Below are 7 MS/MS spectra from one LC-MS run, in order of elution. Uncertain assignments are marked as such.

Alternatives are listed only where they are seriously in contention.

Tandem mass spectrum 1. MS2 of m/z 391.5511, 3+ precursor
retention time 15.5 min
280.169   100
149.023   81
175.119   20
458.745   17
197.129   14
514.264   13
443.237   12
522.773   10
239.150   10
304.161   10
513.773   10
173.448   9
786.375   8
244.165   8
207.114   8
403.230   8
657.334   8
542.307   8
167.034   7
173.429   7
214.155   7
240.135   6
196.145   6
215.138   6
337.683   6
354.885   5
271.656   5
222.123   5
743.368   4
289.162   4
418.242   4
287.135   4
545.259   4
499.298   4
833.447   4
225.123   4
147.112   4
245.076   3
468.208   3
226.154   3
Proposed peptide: KQLEDVRER (confidence 99%)
Calculated mass: 1171.6309 Da; Error: +0.5 ppm; Cleavages seen: 6 of 8; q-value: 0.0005; Stretches of unproven order: L3-E4, V6-R7
Peak labels: 175.12 is y1; 222.12 is y3-NH3 2+; 239.15 is b2-H2O; 240.14 is b2-NH3; 245.08 is int. ED; 271.66 is y4-NH3 2+; 280.17 is y4 2+; 287.14 is y2-NH3; 304.16 is y2; 337.68 is y5 2+; 443.24 is y3-NH3; 458.75 is y7 2+; 513.77 is y8-H2O 2+; 514.26 is y8-NH3 2+; 522.77 is y8 2+; 542.31 is y4-NH3; 657.33 is y5-NH3; 786.38 is y6-NH3

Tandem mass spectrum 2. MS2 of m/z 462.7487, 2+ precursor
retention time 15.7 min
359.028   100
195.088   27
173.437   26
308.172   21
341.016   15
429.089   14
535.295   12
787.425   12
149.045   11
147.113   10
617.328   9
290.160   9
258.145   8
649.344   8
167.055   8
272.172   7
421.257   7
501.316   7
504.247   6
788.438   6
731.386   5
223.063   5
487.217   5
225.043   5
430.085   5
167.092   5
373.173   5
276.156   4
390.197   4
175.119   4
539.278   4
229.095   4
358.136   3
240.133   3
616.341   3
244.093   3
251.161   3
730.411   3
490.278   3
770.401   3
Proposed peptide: HGIINNEK (confidence 99%)
Calculated mass: 923.4825 Da; Error: +0.4 ppm; Cleavages seen: 7 of 7; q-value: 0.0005; Stretches of unproven order: none
Peak labels: 147.11 is y1; 167.09 is a2; 195.09 is b2; 258.15 is y2-H2O; 276.16 is y2; 290.16 is b3-H2O; 308.17 is b3; 358.14 is int. NNE; 373.17 is y3-NH3; 390.20 is y3; 421.26 is b4; 487.22 is y4-NH3; 504.25 is y4; 535.30 is b5; 617.33 is y5; 649.34 is b6; 730.41 is y6; 770.40 is y7-NH3; 787.43 is y7

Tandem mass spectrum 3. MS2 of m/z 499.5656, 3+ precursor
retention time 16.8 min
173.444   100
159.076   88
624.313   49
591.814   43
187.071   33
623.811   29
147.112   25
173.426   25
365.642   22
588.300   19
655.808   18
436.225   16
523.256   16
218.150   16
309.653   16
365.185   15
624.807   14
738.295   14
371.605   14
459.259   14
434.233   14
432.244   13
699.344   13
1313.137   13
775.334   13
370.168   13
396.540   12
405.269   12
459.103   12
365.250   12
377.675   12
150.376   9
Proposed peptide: DAGM[Oxidation]RVAQESAM[Oxidation]AK (confidence 90%)
Calculated mass: 1495.6759 Da; Error: -0.6 ppm; Cleavages seen: 6 of 13; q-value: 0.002; Stretches of unproven order: D1-A2, G3-E9
Peak labels: 147.11 is y1; 159.08 is a2; 187.07 is b2; 218.15 is y2; 365.19 is y3; 436.23 is y4; 459.26 is y5-CH4SO; 523.26 is y5; 588.30 is y6-CH4SO; 623.81 is y12-CH4SO 2+; 655.81 is y12 2+

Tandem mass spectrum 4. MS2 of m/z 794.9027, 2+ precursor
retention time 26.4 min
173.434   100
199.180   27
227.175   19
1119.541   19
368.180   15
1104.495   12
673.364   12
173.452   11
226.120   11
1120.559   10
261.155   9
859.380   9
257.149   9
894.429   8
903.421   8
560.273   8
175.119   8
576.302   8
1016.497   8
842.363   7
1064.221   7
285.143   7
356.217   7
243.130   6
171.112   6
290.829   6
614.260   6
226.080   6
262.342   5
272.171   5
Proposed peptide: IIENPQGNFSLDNK (confidence 90%)
Calculated mass: 1587.7893 Da; Error: +1.0 ppm; Cleavages seen: 6 of 13; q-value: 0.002; Stretches of unproven order: P5-Q6, G7-F9, S10-D12, N13-K14
Peak labels: 199.18 is a2; 227.18 is b2; 261.16 is y2; 356.22 is b3; 560.27 is y10 2+; 576.30 is y5; 894.43 is y8; 1119.54 is y10

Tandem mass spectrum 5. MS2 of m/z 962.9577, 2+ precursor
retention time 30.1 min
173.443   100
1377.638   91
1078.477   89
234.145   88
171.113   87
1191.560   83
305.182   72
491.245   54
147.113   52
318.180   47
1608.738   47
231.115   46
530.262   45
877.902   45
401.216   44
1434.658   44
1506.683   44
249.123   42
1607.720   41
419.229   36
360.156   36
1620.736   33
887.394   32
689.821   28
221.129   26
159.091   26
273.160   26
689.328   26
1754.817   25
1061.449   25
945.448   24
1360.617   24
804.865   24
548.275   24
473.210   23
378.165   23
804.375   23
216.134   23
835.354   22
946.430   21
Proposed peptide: AVFTEWLDSRNDGEASK (confidence 99%)
Calculated mass: 1923.8963 Da; Error: +2.4 ppm; Cleavages seen: 10 of 16; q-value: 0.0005; Stretches of unproven order: A1-V2, D8-D12, G13-E14
Peak labels: 147.11 is y1; 159.09 is imm(W); 171.11 is b2; 216.13 is y2-H2O; 221.13 is int. FT-CO; 234.15 is y2; 249.12 is int. FT; 305.18 is y3; 318.18 is b3; 360.16 is int. FTE-H2O; 378.17 is int. FTE; 401.22 is b4-H2O; 419.23 is b4; 473.21 is int. DSRN; 491.25 is y5; 530.26 is b5-H2O; 548.28 is b5; 689.33 is y12 2+; 804.38 is y14 2+; 877.90 is y15 2+; 946.43 is y9-NH3; 1061.45 is y10-NH3; 1078.48 is y10; 1191.56 is y11; 1360.62 is y12-NH3; 1377.64 is y12; 1434.66 is b12; 1506.68 is y13; 1607.72 is y14; 1620.74 is b14

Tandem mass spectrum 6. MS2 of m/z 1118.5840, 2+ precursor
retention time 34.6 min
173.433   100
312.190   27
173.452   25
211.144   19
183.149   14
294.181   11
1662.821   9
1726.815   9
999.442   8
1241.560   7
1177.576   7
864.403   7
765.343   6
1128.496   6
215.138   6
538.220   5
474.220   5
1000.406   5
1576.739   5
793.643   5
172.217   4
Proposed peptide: VVPLTPTSSILEAYNLM[Oxidation]DEK (confidence 90%)
Calculated mass: 2235.1345 Da; Error: +8.5 ppm; Cleavages seen: 6 of 19; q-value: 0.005; Stretches of unproven order: V1-T5, P6-I10, A13-Y14, N15-L16, M17-K20
Peak labels: 474.22 is y4-CH4SO; 538.22 is y4; 765.34 is y6; 864.40 is y7-CH4SO; 999.44 is y8; 1128.50 is y9; 1177.58 is y10-CH4SO; 1241.56 is y10; 1662.82 is y15-CH4SO; 1726.82 is y15

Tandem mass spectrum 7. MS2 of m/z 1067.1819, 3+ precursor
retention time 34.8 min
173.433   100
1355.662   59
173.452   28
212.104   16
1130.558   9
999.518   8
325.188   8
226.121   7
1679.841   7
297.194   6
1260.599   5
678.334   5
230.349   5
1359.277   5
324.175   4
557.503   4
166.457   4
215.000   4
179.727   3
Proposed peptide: IAATM[Oxidation]ENAQKGEIM[Oxidation]PNIPQMSAFWYAVR (confidence 60%)
Peak labels: 325.19 is int. PNI; 678.33 is y11 2+; 999.52 is y8; 1130.56 is y9; 1260.60 is b12; 1355.66 is y11; 1679.84 is y14

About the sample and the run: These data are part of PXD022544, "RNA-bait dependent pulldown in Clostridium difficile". Derived from Clostridioides difficile 630. RNA-binding proteins of Clostridium difficile strain 630 were captured from cell lysate with biotinylated bait RNAs on streptavidin beads and identified by mass spectrometry. Sample conditions: strain: 630; material: cell lysate; extract: RNA-bait pull-down eluate (streptavidin beads). The peptides come from proteins digested with trypsin. Instrument: Orbitrap Fusion, HCD.